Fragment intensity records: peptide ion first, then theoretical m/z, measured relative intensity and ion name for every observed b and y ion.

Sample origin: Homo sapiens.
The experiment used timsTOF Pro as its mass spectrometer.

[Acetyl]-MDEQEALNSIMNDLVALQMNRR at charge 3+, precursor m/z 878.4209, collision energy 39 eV
m/z=289.085, int=392, ann=b2 / m/z=418.128, int=515, ann=b3 / m/z=546.186, int=1000, ann=b4 / m/z=665.356, int=544, ann=y11++ /
m/z=675.229, int=398, ann=b5 / m/z=730.877, int=556, ann=y12++ / m/z=746.266, int=287, ann=b6 / m/z=787.419, int=479, ann=y13++ /
m/z=830.935, int=509, ann=y14++ / m/z=887.956, int=450, ann=y15++ / m/z=888.483, int=327, ann=y7 / m/z=944.498, int=661, ann=y16++ /
m/z=980.017, int=257, ann=y17++ / m/z=1044.538, int=754, ann=y18++ / m/z=1060.425, int=398, ann=b9 / m/z=1100.636, int=327, ann=y9 /
m/z=1108.567, int=538, ann=y19++ / m/z=1173.089, int=672, ann=y20++ / m/z=1230.602, int=339, ann=y21++

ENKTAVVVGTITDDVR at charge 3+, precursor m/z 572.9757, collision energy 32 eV
m/z=274.187, int=664, ann=y2 / m/z=504.241, int=762, ann=y4 / m/z=544.273, int=1000, ann=b5 / m/z=605.289, int=598, ann=y5 /
m/z=643.341, int=590, ann=b6 / m/z=742.409, int=795, ann=b7 / m/z=819.421, int=795, ann=y7 / m/z=876.442, int=590, ann=y8

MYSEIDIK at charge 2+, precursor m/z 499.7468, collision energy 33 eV
m/z=260.197, int=854, ann=y2 / m/z=375.224, int=989, ann=y3 / m/z=488.308, int=1000, ann=y4 / m/z=617.350, int=674, ann=y5 /
m/z=704.383, int=697, ann=y6 / m/z=739.297, int=438, ann=b6 / m/z=867.446, int=607, ann=y7

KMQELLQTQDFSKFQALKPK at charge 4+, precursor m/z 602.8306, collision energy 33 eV
m/z=342.724, int=1000, ann=y6++ / m/z=388.201, int=525, ann=b3 / m/z=485.345, int=167, ann=y4 / m/z=517.244, int=420, ann=b4 /
m/z=523.821, int=420, ann=y9++ / m/z=556.382, int=376, ann=y5 / m/z=597.356, int=333, ann=y10++ / m/z=630.328, int=68, ann=b5 /
m/z=654.869, int=451, ann=y11++ / m/z=684.440, int=370, ann=y6 / m/z=718.898, int=420, ann=y12++ / m/z=743.412, int=512, ann=b6 /
m/z=769.422, int=290, ann=y13++ / m/z=831.509, int=333, ann=y7 / m/z=871.471, int=235, ann=b7 / m/z=1193.704, int=56, ann=y10

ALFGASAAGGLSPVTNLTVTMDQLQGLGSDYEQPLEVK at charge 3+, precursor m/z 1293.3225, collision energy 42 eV
m/z=375.224, int=764, ann=y3 / m/z=585.361, int=717, ann=y5 / m/z=618.325, int=688, ann=b7 / m/z=689.348, int=812, ann=y12++ /
m/z=689.362, int=717, ann=b8 / m/z=713.419, int=858, ann=y6 / m/z=803.405, int=387, ann=b10 / m/z=902.460, int=1000, ann=y16++ /
m/z=916.489, int=613, ann=b11 / m/z=1003.521, int=509, ann=b12 / m/z=1120.552, int=679, ann=y9 / m/z=1264.606, int=368, ann=y11 /
m/z=1300.690, int=179, ann=b15